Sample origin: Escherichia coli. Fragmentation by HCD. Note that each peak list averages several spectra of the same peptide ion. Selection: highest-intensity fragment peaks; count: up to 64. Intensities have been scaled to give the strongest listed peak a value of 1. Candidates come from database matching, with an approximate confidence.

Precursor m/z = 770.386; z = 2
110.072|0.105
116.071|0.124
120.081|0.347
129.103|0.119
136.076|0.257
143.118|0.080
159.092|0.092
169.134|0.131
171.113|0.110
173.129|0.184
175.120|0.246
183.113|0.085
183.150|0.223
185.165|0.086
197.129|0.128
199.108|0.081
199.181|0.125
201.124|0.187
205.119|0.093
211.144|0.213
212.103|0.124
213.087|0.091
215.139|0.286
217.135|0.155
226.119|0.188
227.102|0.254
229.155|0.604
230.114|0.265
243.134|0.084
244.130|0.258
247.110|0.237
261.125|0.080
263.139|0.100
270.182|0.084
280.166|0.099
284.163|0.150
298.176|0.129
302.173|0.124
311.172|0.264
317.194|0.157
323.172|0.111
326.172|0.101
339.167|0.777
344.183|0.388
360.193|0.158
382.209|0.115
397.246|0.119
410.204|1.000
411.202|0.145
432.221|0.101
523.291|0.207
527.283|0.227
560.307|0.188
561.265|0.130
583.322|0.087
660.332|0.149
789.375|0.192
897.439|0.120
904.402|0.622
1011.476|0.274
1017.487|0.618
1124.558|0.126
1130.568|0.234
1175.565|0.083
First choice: E[-18.0106]NLALLDEVEDAAR (confident, 99%)
Mods: cyclisation to pyroglutamate on E1
Backbone bonds with an ion: 10 of 13
Matched peaks: y1 = 175.120, a3 = 311.172, y3 = 317.194, b3 = 339.167, a4 = 382.209, b4 = 410.204, b4 isotope = 411.202, y4 = 432.221, b5 = 523.291, y5 = 561.265, y6 = 660.332, y7 = 789.375, y8 = 904.402, y9 = 1017.487, y10 = 1130.568